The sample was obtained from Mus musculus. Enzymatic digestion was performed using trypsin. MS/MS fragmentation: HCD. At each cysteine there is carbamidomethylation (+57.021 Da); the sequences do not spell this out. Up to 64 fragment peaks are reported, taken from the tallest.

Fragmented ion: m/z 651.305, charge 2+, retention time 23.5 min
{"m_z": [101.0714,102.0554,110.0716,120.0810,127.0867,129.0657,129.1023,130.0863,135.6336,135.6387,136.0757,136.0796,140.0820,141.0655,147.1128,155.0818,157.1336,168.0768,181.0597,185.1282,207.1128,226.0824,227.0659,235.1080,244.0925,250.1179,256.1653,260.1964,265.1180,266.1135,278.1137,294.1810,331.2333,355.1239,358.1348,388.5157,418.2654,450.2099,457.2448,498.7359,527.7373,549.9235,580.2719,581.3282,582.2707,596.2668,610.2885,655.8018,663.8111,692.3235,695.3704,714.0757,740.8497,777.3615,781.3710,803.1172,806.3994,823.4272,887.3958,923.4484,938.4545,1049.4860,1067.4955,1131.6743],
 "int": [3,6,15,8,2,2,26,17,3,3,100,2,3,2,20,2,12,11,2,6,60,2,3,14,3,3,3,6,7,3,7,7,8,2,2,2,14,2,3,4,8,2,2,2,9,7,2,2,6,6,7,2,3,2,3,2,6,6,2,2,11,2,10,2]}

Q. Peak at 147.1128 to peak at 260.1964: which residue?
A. A residue mass of 113.0841, that of leucine or isoleucine (L/I), matches the observed gap of 113.0836.

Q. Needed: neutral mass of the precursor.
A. 1300.595 Da; that is (m/z − 1.00728) times 2.

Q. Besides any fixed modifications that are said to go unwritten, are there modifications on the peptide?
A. No reportable modification.

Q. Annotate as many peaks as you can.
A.
  147.1128 y1
  260.1964 y2
  331.2333 y3
  418.2654 y4
  581.3282 y5
  695.3704 y6
  823.4272 y7
  938.4545 y8
  1067.4955 y9
  235.1080 b2
  129.1023 y1-H2O
  130.0863 y1-NH3
  806.3994 y7-NH3
  1049.4860 y9-H2O
  207.1128 a2
  157.1336 int. AL-CO
  185.1282 int. AL
  244.0925 int. DQ
  250.1179 int. NY-CO
  278.1137 int. NY
  358.1348 int. DQN
  101.0714 imm. Q
  102.0554 imm. E
  136.0757 imm. Y

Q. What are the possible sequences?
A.
1. AYEDQNYSALK, probability 99%

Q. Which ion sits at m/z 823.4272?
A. Ion y7 is the peak at m/z 823.4272: the last 7 residues (QNYSALK), charge 1+.

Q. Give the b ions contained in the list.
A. b2.